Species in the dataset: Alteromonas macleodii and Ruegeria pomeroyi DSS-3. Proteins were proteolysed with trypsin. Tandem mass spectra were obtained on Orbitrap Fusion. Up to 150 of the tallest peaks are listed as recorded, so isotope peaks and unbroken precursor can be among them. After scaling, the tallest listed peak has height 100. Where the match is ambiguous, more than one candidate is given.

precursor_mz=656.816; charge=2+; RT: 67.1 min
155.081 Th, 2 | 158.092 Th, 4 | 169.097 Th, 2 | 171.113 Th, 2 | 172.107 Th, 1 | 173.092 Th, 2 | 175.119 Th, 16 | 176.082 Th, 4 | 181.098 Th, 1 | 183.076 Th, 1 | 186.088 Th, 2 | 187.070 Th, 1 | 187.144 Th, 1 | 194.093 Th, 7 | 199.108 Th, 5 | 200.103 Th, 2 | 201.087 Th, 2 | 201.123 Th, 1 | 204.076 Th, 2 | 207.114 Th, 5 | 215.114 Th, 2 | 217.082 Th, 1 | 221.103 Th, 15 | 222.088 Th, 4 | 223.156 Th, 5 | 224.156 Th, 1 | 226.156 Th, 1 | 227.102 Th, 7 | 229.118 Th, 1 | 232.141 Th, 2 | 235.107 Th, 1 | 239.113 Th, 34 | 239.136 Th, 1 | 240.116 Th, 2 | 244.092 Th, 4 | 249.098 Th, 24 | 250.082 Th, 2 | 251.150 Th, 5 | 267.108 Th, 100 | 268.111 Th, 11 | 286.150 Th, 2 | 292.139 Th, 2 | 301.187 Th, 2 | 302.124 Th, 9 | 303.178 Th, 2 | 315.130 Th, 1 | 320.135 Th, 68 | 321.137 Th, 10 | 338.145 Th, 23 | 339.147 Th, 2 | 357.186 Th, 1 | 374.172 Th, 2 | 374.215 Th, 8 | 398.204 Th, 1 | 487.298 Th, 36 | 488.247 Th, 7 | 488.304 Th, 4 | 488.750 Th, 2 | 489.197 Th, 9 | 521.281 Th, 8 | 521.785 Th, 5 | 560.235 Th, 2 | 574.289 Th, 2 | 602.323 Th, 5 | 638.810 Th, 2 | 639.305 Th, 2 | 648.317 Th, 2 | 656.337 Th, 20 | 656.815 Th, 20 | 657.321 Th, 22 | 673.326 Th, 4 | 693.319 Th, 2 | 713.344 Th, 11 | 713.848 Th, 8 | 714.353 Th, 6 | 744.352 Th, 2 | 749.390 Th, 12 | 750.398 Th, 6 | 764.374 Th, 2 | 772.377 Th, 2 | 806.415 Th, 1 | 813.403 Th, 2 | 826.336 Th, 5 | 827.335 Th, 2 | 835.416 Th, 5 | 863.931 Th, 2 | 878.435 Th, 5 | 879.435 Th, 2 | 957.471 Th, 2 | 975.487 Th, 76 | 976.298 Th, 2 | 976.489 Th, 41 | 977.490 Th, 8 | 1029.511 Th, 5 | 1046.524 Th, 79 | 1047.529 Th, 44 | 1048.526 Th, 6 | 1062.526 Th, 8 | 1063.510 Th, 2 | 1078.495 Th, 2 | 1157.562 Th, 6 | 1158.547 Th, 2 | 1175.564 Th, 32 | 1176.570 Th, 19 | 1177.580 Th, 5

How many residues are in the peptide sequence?
The peptide is 12 residues long.

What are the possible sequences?
HEAPEFDIAAGR (almost certain, 99%)

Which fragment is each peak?
ion	m/z
y1-NH3	158.092
int AP	169.097
int EA-CO	173.092
y1	175.119
int EA-H2O	183.076
int PE-CO	199.108
int AAG	200.103
int EA	201.087
int DI-CO	201.123
y2-NH3	215.114
int PE	227.102
int DI	229.118
y2	232.141
a2	239.113
a2 M+1	240.116
b2-H2O	249.098
b2	267.108
b2 M+1	268.111
y3-NH3	286.150
y3	303.178
b3-H2O	320.135
b3-H2O M+1	321.137
b3	338.145
b3 M+1	339.147
y4-NH3	357.186
int PEF	374.172
y4	374.215
y5	487.298
y9++	488.247
y5 M+1	488.304
y9++ M+1	488.750
int PEFD	489.197
y6	602.323
precursor++	656.815
precursor++ M+1	657.321
y7	749.390
y7 M+1	750.398
b7	826.336
b7 M+1	827.335
y8	878.435
y8 M+1	879.435
y9-H2O	957.471
y9	975.487
y9 M+1	976.489
y9 M+2	977.490
y10	1046.524
y10 M+1	1047.529
y10 M+2	1048.526
y11-H2O	1157.562
y11-NH3	1158.547
y11	1175.564
y11 M+1	1176.570
y11 M+2	1177.580

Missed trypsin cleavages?
Zero missed sites.

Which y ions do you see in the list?
y1, y2, y3, y4, y5, y6, y7, y8, y9, y10 and y11.

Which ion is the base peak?
m/z 267.108, ion b2, the first 2 residues (HE), charge 1+.

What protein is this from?
Elongation factor G (SPO3533, Q5LMN0, Ruegeria pomeroyi), residues 272 to 283.